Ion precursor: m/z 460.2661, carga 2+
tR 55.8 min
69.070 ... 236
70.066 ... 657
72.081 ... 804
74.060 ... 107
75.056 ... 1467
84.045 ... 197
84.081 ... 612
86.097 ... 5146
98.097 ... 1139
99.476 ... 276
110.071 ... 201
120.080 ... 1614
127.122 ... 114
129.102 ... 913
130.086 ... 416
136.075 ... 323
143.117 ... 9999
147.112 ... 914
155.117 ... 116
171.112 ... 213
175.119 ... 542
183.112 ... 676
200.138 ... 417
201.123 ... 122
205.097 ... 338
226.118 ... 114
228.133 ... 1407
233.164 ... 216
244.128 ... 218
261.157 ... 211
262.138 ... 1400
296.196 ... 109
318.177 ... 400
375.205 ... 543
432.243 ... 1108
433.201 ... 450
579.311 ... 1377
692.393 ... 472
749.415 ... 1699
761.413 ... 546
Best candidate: [+57.0215]-IGLFGLDK
Confidence: 85%
Calculated mass: 918.5175 Da; Precursor error: +0.2 ppm; Explained intensity: 77%; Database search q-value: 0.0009; Measured neutral mass: 918.518 Da
Peak identities:
84.081 → immonium K-NH3
86.097 → immonium L/I
120.080 → immonium F
129.102 → y1-H2O
130.086 → y1-NH3
143.117 → a1
147.112 → y1
171.112 → b1
200.138 → a2
205.097 → FG internal
228.133 → b2
233.164 → LF-CO internal
244.128 → y2-H2O
261.157 → LF internal
262.138 → y2
318.177 → GLF internal
432.243 → y4
579.311 → y5
692.393 → y6
749.415 → y7

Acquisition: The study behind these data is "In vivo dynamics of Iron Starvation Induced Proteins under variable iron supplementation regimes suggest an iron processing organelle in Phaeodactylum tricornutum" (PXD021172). Sampled organism(s): Phaeodactylum tricornutum. The proteins were cleaved with trypsin. These spectra were measured on Q Exactive Plus.